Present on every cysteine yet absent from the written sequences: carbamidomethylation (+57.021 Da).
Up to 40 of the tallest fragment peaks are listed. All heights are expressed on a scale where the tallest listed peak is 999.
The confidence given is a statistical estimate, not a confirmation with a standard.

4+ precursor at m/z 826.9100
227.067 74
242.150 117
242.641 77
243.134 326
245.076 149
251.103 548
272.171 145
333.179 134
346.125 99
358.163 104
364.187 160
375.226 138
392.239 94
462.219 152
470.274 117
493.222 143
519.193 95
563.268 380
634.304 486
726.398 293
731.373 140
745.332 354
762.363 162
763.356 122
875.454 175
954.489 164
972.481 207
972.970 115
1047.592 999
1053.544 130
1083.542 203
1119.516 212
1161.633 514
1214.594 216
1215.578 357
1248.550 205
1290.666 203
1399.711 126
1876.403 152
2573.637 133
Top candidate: RALEQQVEEMKTQ[Deamidated]LEELEDELQATEDAK
Assignment confidence: tentative
Runners-up: RALEQQVEEMKTQLEELEDELQATEDAK picked at isotope +1 - tentative
The extra dalton could be deamidation or an isotope peak.
Observed mass: 3303.611 Da
Fragment matches for the leading candidate: 227.067 internal ED-H2O; 242.150 internal LQ; 243.134 internal LE; 245.076 internal ED; 333.179 y3; 346.125 internal TED; 358.163 internal VEE; 462.219 y4; 470.274 b4; 563.268 y5; 634.304 y6; 726.398 b6; 745.332 y7-NH3; 762.363 y7; 875.454 y8; 954.489 b8; 972.481 b16 2+; 1083.542 b9; 1119.516 y10; 1214.594 b10; 1215.578 b20 2+; 1248.550 y11

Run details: Taxon: Homo sapiens. Sample details: material: colon mucosa biopsy (sigmoid); clinical group: healthy control; method: nanoLC C18, Q Exactive Plus, positive DDA, label-free. Proteins were subjected to digestion with trypsin. Precursor fragmentation: HCD.